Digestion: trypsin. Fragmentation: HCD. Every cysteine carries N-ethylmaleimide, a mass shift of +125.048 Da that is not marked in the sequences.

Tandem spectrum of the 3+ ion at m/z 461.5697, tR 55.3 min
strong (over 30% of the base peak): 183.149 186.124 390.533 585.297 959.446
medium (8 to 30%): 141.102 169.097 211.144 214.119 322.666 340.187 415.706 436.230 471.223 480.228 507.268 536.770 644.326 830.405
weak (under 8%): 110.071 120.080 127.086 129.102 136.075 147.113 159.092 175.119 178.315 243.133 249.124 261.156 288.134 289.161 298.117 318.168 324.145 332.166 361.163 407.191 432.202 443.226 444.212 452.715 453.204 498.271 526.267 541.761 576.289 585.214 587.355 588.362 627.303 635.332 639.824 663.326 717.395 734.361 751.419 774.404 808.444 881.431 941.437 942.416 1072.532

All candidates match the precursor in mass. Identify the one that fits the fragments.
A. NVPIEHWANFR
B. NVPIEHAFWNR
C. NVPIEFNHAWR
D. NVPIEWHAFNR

It is D, NVPIEWHAFNR.

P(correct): 99%
Interpreted peaks:
585.30: y9²⁺
186.12: a2
959.45: y7
390.53: y9³⁺
183.15: int. PI-CO
830.41: y6
644.33: y5
507.27: y4
536.77: y8²⁺
340.19: int. PIE
480.23: y7²⁺
471.22: y7-H2O²⁺
211.14: int. PI
214.12: b2
436.23: y3
415.71: y6²⁺
322.67: y5²⁺
1072.53: y8
175.12: y1
526.27: int. PIEW
110.07: immonium H
663.33: int. PIEWH
576.29: y9-H2O²⁺
407.19: y6-NH3²⁺
120.08: immonium F
159.09: immonium W
734.36: int. PIEWHA
324.15: int. WH
941.44: y7-H2O
942.42: y7-NH3
243.13: int. IE
289.16: y2
627.30: y5-NH3